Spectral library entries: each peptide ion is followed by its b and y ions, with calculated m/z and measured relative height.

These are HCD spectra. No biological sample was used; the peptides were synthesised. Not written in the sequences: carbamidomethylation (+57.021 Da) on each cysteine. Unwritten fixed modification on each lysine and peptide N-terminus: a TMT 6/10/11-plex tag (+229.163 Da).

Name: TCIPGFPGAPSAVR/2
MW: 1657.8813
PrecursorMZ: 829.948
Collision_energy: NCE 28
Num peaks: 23
175.12 25 y1
274.19 2 y2
331.22 26 b1
345.22 2 y3
491.25 63 b2
528.29 3 y11²⁺
529.31 11 y5
584.83 2 y12²⁺
604.33 100 b3
657.37 3 y7
701.39 3 b4
754.42 35 y8
758.41 8 b5
901.49 3 y9
905.48 32 b6
958.51 6 y10
1055.56 89 y11
1059.55 2 b8
1130.59 12 b9
1168.65 5 y12
1328.68 8 y13
1385.71 2 b12
1484.78 3 b13

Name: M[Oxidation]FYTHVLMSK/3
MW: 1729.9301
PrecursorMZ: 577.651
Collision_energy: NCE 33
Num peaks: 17
376.28 23 y1
377.21 2 b1
463.23 89 b5²⁺
463.31 52 y2
472.28 4 y6²⁺
512.76 29 b6²⁺
522.81 1 y7²⁺
524.27 6 b2
569.30 12 b7²⁺
594.35 74 y3
677.87 2 y9²⁺
687.34 11 b3
707.43 100 y4
788.39 42 b4
806.50 22 y5
925.44 6 b5
943.56 1 y6

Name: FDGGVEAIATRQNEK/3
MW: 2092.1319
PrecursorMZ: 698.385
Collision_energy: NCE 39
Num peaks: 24
376.28 92 y1
377.24 32 b1
452.26 9 y5²⁺
492.27 100 b2
502.79 8 y6²⁺
505.32 25 y2
538.31 6 y7²⁺
549.29 11 b3
594.85 8 y8²⁺
606.31 46 b4
619.36 33 y3
630.37 64 y9²⁺
673.87 13 b11²⁺
694.89 9 y10²⁺
705.38 52 b5
747.42 33 y4
772.93 9 y12²⁺
801.44 94 y13²⁺
834.42 68 b6
858.96 32 y14²⁺
859.44 37 b14²⁺
905.46 73 b7
1018.54 20 b8
1089.58 8 b9

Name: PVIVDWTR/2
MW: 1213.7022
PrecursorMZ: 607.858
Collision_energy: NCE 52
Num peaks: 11
175.12 100 y1
276.17 16 y2
327.22 5 b1
426.29 61 b2
462.25 41 y3
539.38 24 b3
577.27 3 y4
638.44 4 b4
676.34 1 y5
753.47 10 b5
789.43 1 y6

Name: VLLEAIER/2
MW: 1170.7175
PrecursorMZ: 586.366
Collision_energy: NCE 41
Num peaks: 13
175.12 100 y1
304.16 8 y2
329.24 49 b1
417.25 6 y3
442.32 44 b2
488.28 41 y4
555.41 37 b3
617.33 9 y5
684.45 87 b4
730.41 16 y6
755.49 68 b5
843.49 35 y7
868.57 10 b6

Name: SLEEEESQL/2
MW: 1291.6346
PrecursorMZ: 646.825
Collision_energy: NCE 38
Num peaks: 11
132.10 8 y1
260.16 5 y2
317.20 19 b1
347.19 2 y3
430.29 38 b2
559.33 76 b3
688.37 98 b4
817.41 100 b5
946.46 42 b6
1033.49 10 b7
1161.55 2 b8

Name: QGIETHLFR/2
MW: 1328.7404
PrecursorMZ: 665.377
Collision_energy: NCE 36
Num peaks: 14
175.12 81 y1
322.19 58 y2
358.23 43 b1
415.25 17 b2
448.25 49 b6²⁺
504.79 29 b7²⁺
528.33 27 b3
572.33 10 y4
657.38 100 b4
673.38 35 y5
758.42 82 b5
895.48 40 b6
972.53 65 y8
1008.57 11 b7

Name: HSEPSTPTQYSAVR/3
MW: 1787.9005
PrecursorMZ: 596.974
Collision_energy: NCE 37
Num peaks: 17
175.12 69 y1
227.63 6 b2²⁺
292.16 14 b3²⁺
340.68 47 b4²⁺
367.23 30 b1
384.20 6 b5²⁺
432.26 24 y4
454.26 20 b2
461.24 14 y8²⁺
583.30 100 b3
595.32 49 y5
723.38 42 y6
767.39 15 b5
824.43 47 y7
868.44 18 b6
921.48 92 y8
1022.53 8 y9